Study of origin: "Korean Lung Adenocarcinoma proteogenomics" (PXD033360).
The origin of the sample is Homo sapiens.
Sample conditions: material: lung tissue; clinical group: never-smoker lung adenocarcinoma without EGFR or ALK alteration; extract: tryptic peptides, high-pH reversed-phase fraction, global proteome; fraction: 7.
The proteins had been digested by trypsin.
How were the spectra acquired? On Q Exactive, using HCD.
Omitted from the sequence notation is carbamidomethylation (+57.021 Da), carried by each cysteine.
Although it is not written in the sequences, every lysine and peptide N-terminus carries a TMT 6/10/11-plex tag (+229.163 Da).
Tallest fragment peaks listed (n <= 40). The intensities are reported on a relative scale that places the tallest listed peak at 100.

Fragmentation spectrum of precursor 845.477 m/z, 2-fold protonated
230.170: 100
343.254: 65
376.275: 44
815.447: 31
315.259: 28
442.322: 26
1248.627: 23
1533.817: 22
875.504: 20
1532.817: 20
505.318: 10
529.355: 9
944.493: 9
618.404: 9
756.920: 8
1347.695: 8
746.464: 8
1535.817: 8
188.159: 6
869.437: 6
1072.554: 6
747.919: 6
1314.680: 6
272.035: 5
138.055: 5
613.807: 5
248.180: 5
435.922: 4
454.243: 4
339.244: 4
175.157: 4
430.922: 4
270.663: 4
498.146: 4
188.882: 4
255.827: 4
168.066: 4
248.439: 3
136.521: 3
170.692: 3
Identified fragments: intact tag 230.170, a_1 315.259, b_1 343.254, y_1 376.275, b_2 442.322, y_2 505.318, b_3 529.355, y_3 618.404, y_4 746.464, b_6 815.447, y_5 875.504, b_7 944.493, b_8 1072.554, y_9 1248.627, b_10 1314.680, y_10 1347.695
Top hit: IVSNGDEQLEK
Confidence: very high, 99%
Modified residues: only the fixed ones; Chemical formula: C67[13C]8H126N16[15N]2O25; Monoisotopic mass: 1688.9351 Da; Neutral mass: 1688.939 Da; Order not shown by the fragments: N4-D6